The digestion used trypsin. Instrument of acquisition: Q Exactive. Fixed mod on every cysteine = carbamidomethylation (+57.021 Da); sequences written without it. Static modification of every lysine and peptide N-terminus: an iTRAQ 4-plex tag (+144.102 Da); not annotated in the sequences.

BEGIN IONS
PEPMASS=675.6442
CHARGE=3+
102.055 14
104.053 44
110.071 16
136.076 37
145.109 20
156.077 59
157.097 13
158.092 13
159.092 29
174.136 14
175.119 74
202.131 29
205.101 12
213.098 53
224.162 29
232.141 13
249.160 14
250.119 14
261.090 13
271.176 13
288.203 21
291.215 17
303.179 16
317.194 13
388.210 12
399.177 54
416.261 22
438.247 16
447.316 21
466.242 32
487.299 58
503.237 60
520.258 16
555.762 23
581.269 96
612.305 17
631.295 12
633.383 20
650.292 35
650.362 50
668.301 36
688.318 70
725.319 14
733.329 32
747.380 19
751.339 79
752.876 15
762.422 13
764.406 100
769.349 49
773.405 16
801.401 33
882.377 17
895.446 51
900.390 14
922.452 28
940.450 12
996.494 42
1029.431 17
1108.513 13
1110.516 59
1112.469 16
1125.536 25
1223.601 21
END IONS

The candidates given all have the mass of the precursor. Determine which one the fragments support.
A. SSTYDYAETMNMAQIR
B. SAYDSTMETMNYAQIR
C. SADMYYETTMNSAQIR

Answer B: SAYDSTMETMNYAQIR. b and y ions matched to peaks: 5 for A, 17 for B and 6 for C.

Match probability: 99%
Assignments:
102.055 → immonium E
104.053 → immonium M
136.076 → immonium Y
145.109 → tag ion
158.092 → y1-NH3
175.119 → y1
232.141 → b1
261.090 → internal-ME
271.176 → y2-NH3
288.203 → y2
303.179 → b2
416.261 → y3
438.247 → a3
466.242 → b3
487.299 → y4
581.269 → b4
650.292 → b5-H2O
650.362 → y5
668.301 → b5
747.380 → y6-NH3
751.339 → b6-H2O
764.406 → y6
769.349 → b6
882.377 → b7-H2O
895.446 → y7
900.390 → b7
996.494 → y8
1029.431 → b8
1108.513 → y9-NH3
1112.469 → b9-H2O
1125.536 → y9